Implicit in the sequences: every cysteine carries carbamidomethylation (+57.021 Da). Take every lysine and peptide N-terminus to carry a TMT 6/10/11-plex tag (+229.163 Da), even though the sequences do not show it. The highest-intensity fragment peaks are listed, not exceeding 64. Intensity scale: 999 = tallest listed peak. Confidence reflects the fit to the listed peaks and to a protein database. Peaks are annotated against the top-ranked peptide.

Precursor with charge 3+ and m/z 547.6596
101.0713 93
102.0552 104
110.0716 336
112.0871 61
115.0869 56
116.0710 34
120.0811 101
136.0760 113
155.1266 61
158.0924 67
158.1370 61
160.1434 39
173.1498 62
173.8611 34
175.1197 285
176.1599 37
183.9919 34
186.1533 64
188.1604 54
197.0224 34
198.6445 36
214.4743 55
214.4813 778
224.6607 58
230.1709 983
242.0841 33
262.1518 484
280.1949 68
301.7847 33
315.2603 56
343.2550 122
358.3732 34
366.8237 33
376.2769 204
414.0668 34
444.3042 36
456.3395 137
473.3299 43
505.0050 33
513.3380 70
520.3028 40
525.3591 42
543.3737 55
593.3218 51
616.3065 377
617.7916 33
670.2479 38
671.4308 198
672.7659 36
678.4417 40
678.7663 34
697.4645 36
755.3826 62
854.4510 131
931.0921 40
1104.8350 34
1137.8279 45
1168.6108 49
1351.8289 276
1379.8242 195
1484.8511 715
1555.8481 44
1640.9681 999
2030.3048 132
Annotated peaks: 175.1197 y1 +R, 262.1518 y2 +S, 616.3065 y5 +PQE, 593.3218 y10++, 343.2550 b1 +L, 456.3395 b2 +L, 543.3737 b3 +S, 671.4308 b4 +Q, 513.3380 b7++ +VVR, 1379.8242 b10 +PQE, 158.0924 y1-NH3, 755.3826 y6-NH3, 854.4510 y7-NH3, 1168.6108 y10-NH3, 525.3591 b3-H2O, 315.2603 a1, 1351.8289 a10, 1640.9681 prec, 101.0713 immonium Q, 102.0552 immonium E, 112.0871 immonium R-NH3, 230.1709 tag ion
Matches:
  LLSQVVRPQESR 99%
Modified residues: only the fixed ones; Monoisotopic mass: 1639.9572 Da; Precursor error: -0.2 ppm; Explained intensity: 56%; Bond coverage: 7 of 11; Protein match: Zinc finger CCCH domain-containing protein 13 (ZC3H13, Q5T200); Taxon: Homo sapiens; Stretches of unproven order: V5-R7, P8-E10

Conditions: The analysed material came from Homo sapiens. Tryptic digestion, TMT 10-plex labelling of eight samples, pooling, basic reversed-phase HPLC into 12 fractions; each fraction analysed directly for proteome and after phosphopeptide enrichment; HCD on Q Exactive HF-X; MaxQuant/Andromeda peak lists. The sample: strain: iPSC line with NKX2-1 GFP and SFTPC tdTomato reporters; material: iPSC-derived alveolar epithelial type 2 cells; genotype: doxycycline-inducible KRAS G12D in AAVS1; extract: whole proteome; tmt mix: doxycycline vs vehicle. The digest was prepared with trypsin. The experiment used Q Exactive HF-X as its mass spectrometer. The software merged each recognised isotope cluster into one peak at charge 1.